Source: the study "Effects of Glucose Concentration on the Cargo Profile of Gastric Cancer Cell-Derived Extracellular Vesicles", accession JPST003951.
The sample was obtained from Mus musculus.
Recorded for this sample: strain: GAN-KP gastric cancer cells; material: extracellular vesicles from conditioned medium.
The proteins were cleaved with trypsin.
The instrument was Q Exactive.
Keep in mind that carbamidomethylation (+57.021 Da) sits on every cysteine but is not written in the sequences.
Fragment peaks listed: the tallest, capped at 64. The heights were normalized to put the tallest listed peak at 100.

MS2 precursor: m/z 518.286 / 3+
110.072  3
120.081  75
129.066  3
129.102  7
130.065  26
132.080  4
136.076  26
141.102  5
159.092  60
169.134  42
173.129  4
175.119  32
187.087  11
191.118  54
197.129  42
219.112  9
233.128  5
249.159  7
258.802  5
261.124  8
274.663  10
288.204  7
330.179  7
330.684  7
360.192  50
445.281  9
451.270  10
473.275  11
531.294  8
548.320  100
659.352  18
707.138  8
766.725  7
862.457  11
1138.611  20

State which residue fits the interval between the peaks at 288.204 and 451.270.
A residue mass of 163.063, that of tyrosine (Y), matches the observed gap of 163.066.

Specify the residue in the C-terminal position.
Arginine, R.

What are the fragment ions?
* 120.081 = imm. F
* 136.076 = imm. Y
* 159.092 = imm. W
* 169.134 = int(PV-CO)
* 175.119 = y1
* 191.118 = a2
* 197.129 = int(PV)
* 219.112 = b2
* 233.128 = int(PY-CO)
* 261.124 = int(PY)
* 274.663 = y4++
* 288.204 = y2
* 330.179 = y5-NH3++
* 360.192 = int(PVY)
* 451.270 = y3
* 473.275 = int(PVYL)
* 531.294 = y4-NH3
* 548.320 = y4
* 659.352 = y5-NH3
* 862.457 = y6
* 1138.611 = y8

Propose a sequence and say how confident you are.
AFPVYLWQPYLR
Certainty: 0.99
Lower-ranked matches: nothing close

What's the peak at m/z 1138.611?
m/z 1138.611 corresponds to y8, i.e. the last 8 residues (YLWQPYLR), charge 1+.

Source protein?
Protein Niban 1 (Niban1, Q3UW53), residues 160 to 171.